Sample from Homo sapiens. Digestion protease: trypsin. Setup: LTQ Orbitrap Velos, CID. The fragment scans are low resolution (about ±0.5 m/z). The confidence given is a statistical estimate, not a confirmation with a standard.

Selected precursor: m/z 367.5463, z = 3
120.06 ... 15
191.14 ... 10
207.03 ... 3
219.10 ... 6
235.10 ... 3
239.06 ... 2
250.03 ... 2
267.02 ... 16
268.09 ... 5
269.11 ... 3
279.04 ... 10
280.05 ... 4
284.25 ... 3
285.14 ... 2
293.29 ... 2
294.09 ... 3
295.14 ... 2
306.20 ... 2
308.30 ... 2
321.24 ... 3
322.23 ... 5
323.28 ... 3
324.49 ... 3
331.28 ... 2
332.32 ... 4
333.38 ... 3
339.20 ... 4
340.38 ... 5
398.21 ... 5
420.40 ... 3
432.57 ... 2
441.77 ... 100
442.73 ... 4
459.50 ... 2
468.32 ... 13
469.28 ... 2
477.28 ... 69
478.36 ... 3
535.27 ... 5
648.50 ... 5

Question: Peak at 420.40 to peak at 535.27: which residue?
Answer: A difference of 114.87 is observed; it matches aspartate (D), residue mass 115.03.

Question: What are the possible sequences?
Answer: FASFIDK[+8.0142]VR[+10.0083]
Est. probability: 0.99

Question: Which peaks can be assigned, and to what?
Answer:
120.06	imm(F)
191.14	a2
219.10	b2
267.02	y2-NH3
284.25	y2
306.20	b3
420.40	y3
441.77	y7^2
468.32	y8-H2O^2
477.28	y8^2
535.27	y4
648.50	y5

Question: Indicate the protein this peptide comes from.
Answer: Keratin, type II cytoskeletal 73 (KRT73, Q86Y46), residues 143 to 151 (other genes whose proteins hold it: 18).

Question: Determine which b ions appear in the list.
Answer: b2 and b3.

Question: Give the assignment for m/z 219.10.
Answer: The ion b2 accounts for m/z 219.10: the first 2 residues (FA), charge 1+.

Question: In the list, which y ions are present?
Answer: y2, y3, y4, y5, y7 and y8.